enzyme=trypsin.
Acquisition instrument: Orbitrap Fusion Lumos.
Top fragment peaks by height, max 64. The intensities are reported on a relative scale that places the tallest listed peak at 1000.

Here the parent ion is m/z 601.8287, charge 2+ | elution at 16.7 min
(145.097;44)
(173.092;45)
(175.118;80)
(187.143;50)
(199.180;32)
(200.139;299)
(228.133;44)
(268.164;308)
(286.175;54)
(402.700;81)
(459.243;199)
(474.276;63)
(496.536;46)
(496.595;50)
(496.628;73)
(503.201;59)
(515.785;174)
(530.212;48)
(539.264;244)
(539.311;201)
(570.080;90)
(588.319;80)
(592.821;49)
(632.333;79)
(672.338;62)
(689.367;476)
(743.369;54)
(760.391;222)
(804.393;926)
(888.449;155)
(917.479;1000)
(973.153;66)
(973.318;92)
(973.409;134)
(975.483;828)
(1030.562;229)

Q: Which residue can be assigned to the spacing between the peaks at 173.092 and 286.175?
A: The peaks are 113.083 apart, matching leucine or isoleucine (L/I) with residue mass 113.084.

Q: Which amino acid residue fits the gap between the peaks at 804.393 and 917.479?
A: Between the peaks lies a gap of 113.086, matching leucine or isoleucine (L/I), for which the residue mass is 113.084.

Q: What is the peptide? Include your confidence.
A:
1. ATILDTNGNKR [0.99]

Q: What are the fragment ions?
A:
y8 917.479
y7 804.393
y6 689.367
b3-H2O 268.164
y9 1030.562
y8++ 459.243
y9++ 515.785
y7++ 402.700
y1 175.118
y5 588.319
y4 474.276
y6-NH3 672.338
b3 286.175
prec-H2O++ 592.821
b2 173.092
a2 145.097

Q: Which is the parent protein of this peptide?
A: Uncharacterized protein (SS50377_21765, A0A9P8LXS4), residues 263 to 273 (not unique: other genes encoding it, 1).

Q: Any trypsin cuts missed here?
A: Missed cleavages: 1; C-terminal to K10.

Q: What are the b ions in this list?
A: b2 and b3.

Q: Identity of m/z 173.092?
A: That's b2 at m/z 173.092, in other words the first 2 residues (AT), charge 1+.